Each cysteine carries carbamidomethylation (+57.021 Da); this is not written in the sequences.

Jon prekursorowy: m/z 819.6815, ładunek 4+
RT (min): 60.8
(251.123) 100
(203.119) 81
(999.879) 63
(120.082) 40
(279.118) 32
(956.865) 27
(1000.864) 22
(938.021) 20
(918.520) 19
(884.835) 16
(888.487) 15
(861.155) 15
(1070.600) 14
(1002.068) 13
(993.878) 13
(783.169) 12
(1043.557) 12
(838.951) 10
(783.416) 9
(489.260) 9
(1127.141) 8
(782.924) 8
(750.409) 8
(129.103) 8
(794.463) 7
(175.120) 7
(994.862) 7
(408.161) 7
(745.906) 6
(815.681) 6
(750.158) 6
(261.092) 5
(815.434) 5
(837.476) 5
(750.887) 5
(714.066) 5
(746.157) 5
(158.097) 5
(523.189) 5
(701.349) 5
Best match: FMEDTAAEKLHKVVNSILAFREKEWQR
Conf.: confident
Runners-up: none
Modifications: none; Molecular formula: C147H231N41O42S; Calculated mass: 3274.6921 Da; Error: +1.5 ppm; Stretches of unproven order: N15-E24, W25-Q26
Ions assigned: 175.12 y1 +R, 489.26 y3 +WQ, 838.95 y13²⁺, 888.49 y14²⁺ +V, 938.02 y15²⁺ +V, 1002.07 y16²⁺ +K, 1070.60 y17²⁺ +H, 714.07 y17³⁺, 1127.14 y18²⁺ +L, 794.46 y19³⁺ +K, 837.48 y20³⁺ +E, 861.16 y21³⁺ +A, 884.84 y22³⁺ +A, 918.52 y23³⁺ +T, 956.87 y24³⁺ +D, 999.88 y25³⁺ +E, 750.16 y25⁴⁺, 1043.56 y26³⁺ +M, 279.12 b2 +FM, 408.16 b3 +E, 523.19 b4 +D, 701.35 b12²⁺, 750.89 b13²⁺ +V, 251.12 a2, 815.43 precursor-NH3⁴⁺, 261.09 int(ME), 120.08 F immonium, 750.41 y25⁴⁺ isotope, 815.68 precursor-NH3⁴⁺ isotope

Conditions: Species: Homo sapiens. The digest was prepared with trypsin. Fragment ions were generated by HCD.